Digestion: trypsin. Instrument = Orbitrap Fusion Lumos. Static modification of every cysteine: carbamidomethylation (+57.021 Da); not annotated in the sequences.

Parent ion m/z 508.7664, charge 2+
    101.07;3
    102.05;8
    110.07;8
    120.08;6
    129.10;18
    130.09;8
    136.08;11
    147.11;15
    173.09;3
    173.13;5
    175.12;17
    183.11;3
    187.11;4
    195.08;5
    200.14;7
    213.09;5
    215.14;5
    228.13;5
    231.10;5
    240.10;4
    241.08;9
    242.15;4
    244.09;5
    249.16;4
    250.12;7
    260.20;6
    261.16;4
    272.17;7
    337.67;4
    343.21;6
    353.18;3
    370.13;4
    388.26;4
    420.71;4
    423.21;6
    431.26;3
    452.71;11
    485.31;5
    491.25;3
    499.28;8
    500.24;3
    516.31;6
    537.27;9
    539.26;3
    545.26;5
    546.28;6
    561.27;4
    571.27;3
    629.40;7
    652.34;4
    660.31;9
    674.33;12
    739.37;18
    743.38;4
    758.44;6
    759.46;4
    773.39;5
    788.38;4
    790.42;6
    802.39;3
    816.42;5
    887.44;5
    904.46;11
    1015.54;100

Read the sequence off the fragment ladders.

Since the precursor at m/z 508.7664 has charge 2+, its neutral mass is 1015.518 Da.

The y series is read from the C-terminus and starts from water plus a proton (19.018):
y1 147.11: +128.09 = K
y2 260.20: +113.09 = L/I
y3 388.26: +128.06 = Q
y4 516.31: +128.05 = Q
y5 629.40: +113.09 = L/I
y6 758.44: +129.04 = E
Going from the last y ion to the whole peptide (MH+): 258.09 = a gap consistent with E + E

Putting the steps together: (258.09 Da)ELQQLK. This is not a full sequence. L is written for L/I.

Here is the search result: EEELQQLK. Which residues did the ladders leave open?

258.09 Da is EE, whose residues add up to 258.085.
Its calculated mass is 1015.519 Da, and the precursor gives 1015.518.

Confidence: 99%
Peak labels: 147.11 (y_1), 260.20 (y_2), 388.26 (y_3), 516.31 (y_4), 629.40 (y_5), 758.44 (y_6), 129.10 (y_1-H2O), 130.09 (y_1-NH3), 241.08 (b_2-H2O), 370.13 (b_3-H2O), 102.05 (a_1), 231.10 (a_2), 101.07 (Q immonium)